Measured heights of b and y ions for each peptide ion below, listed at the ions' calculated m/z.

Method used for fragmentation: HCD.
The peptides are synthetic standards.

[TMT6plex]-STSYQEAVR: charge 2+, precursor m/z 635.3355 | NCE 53
175.119 100 y1, 274.187 10 y2
317.202 27 b1, 345.224 25 y3
383.198 2 y6++, 418.250 30 b2
474.267 5 y4, 505.282 83 b3
602.326 3 y5, 668.345 29 b4
765.389 2 y6, 796.404 15 b5
852.421 2 y7, 925.446 5 b6

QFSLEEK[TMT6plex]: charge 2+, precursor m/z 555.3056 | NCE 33
276.134 21 b2, 363.166 12 b3
376.276 55 y1, 505.318 86 y2
634.361 100 y3, 747.445 30 y4
834.477 84 y5, 981.545 6 y6

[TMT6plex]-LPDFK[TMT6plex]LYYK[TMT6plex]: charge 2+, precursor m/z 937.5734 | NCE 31
343.254 68 b1, 376.276 15 y1
440.307 1 b2, 530.334 1 b5++
539.339 12 y2, 555.334 32 b3
586.876 4 y5++, 660.410 47 y6++
668.407 5 b7++, 702.402 15 y3
749.939 7 b8++, 766.450 100 y8++
815.486 10 y4, 1059.660 9 b5
1172.744 13 y5, 1319.813 26 y6
1335.808 8 b7, 1498.871 5 b8
1531.892 56 y8

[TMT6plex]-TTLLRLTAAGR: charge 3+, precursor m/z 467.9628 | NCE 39
175.119 52 y1, 232.140 10 y2
303.178 24 y3, 331.218 14 b1
372.727 5 y7++, 374.215 52 y4
407.771 38 b5++, 429.269 10 y8++
432.266 57 b2, 475.262 90 y5
485.811 10 y9++, 514.837 19 b7++
545.350 100 b3, 550.355 33 b8++
585.874 33 b9++, 588.346 76 y6
614.385 48 b10++, 658.434 29 b4

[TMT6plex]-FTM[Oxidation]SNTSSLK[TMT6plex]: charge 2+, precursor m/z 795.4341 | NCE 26
376.276 100 y1, 377.239 100 b1
965.547 50 y7, 1213.630 50 y9
1214.592 50 b9

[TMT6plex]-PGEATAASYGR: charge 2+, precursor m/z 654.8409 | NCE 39
175.119 100 y1, 232.140 19 y2
327.223 4 b1, 384.244 23 b2
395.204 18 y3, 482.236 17 y4
513.287 67 b3, 553.273 18 y5
584.324 37 b4, 624.310 26 y6
685.372 49 b5, 725.358 27 y7
756.409 64 b6, 796.395 74 y8
827.446 59 b7, 914.478 57 b8
925.437 12 y9, 982.459 27 y10
1077.541 10 b9

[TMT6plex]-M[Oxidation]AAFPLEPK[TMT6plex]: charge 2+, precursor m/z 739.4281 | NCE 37
376.276 9 y1, 377.206 8 b1
448.243 7 b2, 473.328 100 y2
519.280 12 b3, 666.348 10 b4
715.455 3 y4, 812.508 41 y5
876.485 1 b6, 959.576 6 y6
1005.528 2 b7, 1030.613 3 y7
1101.651 4 y8